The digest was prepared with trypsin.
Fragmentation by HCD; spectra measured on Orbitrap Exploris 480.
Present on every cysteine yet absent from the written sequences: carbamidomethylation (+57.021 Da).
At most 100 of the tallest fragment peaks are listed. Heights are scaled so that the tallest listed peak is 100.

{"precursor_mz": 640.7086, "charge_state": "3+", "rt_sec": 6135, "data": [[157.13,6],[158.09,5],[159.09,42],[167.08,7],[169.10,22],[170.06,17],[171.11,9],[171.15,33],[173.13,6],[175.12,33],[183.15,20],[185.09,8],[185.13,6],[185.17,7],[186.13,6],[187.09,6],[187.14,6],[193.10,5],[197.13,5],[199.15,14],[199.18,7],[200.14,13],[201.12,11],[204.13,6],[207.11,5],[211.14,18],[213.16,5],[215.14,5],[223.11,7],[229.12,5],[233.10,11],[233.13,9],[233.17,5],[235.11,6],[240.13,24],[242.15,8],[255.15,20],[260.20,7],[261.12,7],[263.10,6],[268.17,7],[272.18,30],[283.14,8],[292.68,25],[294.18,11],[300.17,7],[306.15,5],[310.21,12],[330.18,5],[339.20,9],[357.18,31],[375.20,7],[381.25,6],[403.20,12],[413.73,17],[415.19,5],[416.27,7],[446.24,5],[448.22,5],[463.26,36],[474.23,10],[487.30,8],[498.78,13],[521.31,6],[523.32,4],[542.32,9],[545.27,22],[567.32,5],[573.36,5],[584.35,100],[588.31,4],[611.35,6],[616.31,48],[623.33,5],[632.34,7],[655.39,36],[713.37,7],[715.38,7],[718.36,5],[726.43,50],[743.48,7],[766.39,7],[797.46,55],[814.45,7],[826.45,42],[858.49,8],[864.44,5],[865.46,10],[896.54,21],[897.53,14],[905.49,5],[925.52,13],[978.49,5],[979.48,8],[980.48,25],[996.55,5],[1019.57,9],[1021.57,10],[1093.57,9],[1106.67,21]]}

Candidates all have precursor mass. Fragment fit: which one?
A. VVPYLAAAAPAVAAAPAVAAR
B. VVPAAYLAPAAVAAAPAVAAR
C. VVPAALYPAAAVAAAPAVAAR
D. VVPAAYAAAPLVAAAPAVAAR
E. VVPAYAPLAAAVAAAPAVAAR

Option D.

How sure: high
Peak labels:
y1-NH3	158.09
a2	171.15
y1	175.12
b2	199.15
internal PAA	240.13
internal VAA	242.15
internal VPA	268.17
y6++	292.68
y3-NH3	300.17
internal AAY	306.15
internal PLV	310.21
internal VPAA	339.20
internal APLV	381.25
internal PAAY	403.20
y4	416.27
internal PAAYA	474.23
y5	487.30
internal PLVAAA	523.32
internal PAAYAA	545.27
y6-NH3	567.32
y6	584.35
y7	655.39
y8	726.43
y9	797.46
b9	814.45
y10	896.54
y12	1106.67